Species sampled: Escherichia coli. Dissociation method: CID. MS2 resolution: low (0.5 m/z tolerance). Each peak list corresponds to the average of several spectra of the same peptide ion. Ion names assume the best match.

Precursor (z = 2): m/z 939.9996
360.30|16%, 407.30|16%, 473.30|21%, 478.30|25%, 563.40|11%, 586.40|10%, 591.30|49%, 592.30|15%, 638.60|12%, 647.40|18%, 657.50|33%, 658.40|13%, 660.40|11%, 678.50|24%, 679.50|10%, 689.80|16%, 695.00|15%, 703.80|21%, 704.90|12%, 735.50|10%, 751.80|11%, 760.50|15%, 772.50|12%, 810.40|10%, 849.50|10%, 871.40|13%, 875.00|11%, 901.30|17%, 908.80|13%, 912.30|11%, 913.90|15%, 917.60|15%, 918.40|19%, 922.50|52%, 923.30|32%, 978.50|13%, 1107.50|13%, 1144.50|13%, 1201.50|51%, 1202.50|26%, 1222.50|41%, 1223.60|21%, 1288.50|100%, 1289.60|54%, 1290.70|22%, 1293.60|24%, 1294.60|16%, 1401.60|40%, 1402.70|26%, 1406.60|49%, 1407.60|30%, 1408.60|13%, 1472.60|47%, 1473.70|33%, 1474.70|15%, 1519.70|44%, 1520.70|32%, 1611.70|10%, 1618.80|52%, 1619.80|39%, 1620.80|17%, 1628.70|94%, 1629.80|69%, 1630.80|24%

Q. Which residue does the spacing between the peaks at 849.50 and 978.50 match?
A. The observed gap, 129.00, agrees with the residue mass of glutamate (E), 129.04.

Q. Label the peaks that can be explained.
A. 360.30 [y3], 473.30 [y4], 586.40 [y5], 657.50 [y6], 772.50 [y7], 901.30 [y8], 1144.50 [y10], 1201.50 [y11], 1288.50 [y12], 1401.60 [y13], 1472.60 [y14], 1628.70 [y16], 871.40 [y17(2+)], 407.30 [b4], 478.30 [b5], 591.30 [b6], 678.50 [b7], 735.50 [b8], 849.50 [b9], 978.50 [b10], 1107.50 [b11], 1222.50 [b12], 1293.60 [b13], 647.40 [b13(2+)], 1406.60 [b14], 703.80 [b14(2+)], 1519.70 [b15], 760.50 [b15(2+)], 1618.80 [b16], 1611.70 [y16-NH3], 660.40 [b7-H2O], 563.40 [a6], 592.30 [b6 13C], 658.40 [y6 13C], 679.50 [b7 13C], 1202.50 [y11 13C], 1223.60 [b12 13C], 1289.60 [y12 13C], 1294.60 [b13 13C], 1402.70 [y13 13C], 1407.60 [b14 13C], 1473.70 [y14 13C], 1520.70 [b15 13C], 1619.80 [b16 13C], 1629.80 [y16 13C]

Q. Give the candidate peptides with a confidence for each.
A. HIGVAISGNEEDALLVNK - 99%